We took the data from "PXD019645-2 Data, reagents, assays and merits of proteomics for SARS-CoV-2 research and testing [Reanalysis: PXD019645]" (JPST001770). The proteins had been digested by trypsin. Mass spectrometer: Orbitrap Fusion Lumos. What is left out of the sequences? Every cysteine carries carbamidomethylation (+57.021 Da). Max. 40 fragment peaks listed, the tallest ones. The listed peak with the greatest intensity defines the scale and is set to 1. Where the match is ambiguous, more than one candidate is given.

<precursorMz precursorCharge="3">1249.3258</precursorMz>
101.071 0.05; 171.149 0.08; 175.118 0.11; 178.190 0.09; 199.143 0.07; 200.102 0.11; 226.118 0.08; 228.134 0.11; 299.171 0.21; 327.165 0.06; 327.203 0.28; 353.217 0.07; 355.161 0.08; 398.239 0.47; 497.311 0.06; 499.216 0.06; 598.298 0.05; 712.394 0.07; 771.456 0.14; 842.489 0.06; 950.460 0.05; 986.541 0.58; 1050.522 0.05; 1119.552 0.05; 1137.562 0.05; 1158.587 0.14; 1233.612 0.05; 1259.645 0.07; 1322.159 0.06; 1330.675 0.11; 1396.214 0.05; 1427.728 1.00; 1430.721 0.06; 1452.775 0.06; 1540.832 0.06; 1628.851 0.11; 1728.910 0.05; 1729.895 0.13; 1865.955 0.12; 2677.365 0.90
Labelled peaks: 175.118 = y1 +R, 771.456 = y7, 842.489 = y8 +A, 986.541 = y10 +GS, 1158.587 = y12 +GD, 1259.645 = y13 +T, 1330.675 = y14 +A, 1427.728 = y15 +P, 1540.832 = y16 +L, 1728.910 = y18 +TS, 1865.955 = y19 +H, 2677.365 = y27, 199.143 = b2 +VV, 327.203 = b3 +Q, 398.239 = b4 +A, 497.311 = b5 +V, 712.394 = b7 +QS, 171.149 = a2, 200.102 = QA internal, 226.118 = PQ internal, 228.134 = VQ internal, 299.171 = VQA internal, 327.165 = PATG internal, 355.161 = PQE internal, 499.216 = PQEGS internal, 101.071 = imm. Q
Proposed peptides:
#1 VVQAVQSMLLPQEGSLSIHTSLPATGDGSAPVMAVVR 90%
Modifications: none
Monoisotopic mass: 3744.9543 Da
Mass error: +0.3 ppm
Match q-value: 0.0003
Measured neutral mass: 3744.956 Da
Order not shown by the fragments: Q6-S7, M8-L10, P11-I18, T20-S21, G26-D27, G28-S29, P31-V36